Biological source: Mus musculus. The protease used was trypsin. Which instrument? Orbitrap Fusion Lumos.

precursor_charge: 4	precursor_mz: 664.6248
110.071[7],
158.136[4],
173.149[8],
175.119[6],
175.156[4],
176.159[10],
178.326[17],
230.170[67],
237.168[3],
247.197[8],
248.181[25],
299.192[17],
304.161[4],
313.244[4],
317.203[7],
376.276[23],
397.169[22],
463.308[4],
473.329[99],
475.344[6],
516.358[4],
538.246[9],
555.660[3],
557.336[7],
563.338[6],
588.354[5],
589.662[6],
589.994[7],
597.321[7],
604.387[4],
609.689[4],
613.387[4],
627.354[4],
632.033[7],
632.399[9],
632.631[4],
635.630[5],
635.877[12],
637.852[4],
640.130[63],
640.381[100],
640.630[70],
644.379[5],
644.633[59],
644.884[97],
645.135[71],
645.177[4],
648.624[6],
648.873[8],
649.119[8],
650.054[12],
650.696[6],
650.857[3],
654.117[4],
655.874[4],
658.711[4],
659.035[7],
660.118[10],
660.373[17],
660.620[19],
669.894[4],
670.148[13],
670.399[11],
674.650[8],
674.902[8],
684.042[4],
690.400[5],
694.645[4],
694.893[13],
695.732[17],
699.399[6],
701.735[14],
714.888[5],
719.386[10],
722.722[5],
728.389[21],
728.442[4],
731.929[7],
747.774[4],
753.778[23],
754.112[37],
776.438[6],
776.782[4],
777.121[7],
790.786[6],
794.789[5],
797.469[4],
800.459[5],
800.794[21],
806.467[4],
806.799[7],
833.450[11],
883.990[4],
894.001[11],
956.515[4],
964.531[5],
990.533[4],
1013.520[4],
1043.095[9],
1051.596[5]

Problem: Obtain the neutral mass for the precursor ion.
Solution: Evaluating 4 × (m/z − 1.00728) gives 2654.470 Da.

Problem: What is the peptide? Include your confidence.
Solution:
1) (+229.16)-S(+79.97)PVK(+229.16)QDK(+229.16)SEISTDPK(+229.16) [98%]

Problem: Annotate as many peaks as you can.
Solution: 640.38 [parent-H3PO4^4+ M+1]; 473.33 [y2]; 640.63 [parent-H3PO4^4+ M+2]; 230.17 [intact tag]; 640.13 [parent-H3PO4^4+]; 754.11 [y14^3+ M+1]; 376.28 [y1]; 753.78 [y14^3+]; 397.17 [b1]; 728.39 [b13^3+]; 660.62 [parent-NH3^4+ M+1]; 660.37 [parent-NH3^4+]; 660.12 [parent-H2O^4+]; 1043.10 [b13-H3PO4^2+]; 589.99 [b9^3+ M+1]; 597.32 [b6^2+]; 731.93 [y9^2+]; 776.44 [y5]; 589.66 [b9^3+]; 588.35 [y3]; 883.99 [b9^2+]; 627.35 [b10^3+]; 797.47 [int. PVK(+229.16)QD]; 237.17 [y2^2+]

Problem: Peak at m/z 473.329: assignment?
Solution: m/z 473.329 is assigned as y2, that is, the last 2 residues (PK), charge 1+.

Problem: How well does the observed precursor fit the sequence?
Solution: The calculated m/z comes out at 664.6249, for an error of -0.1 ppm.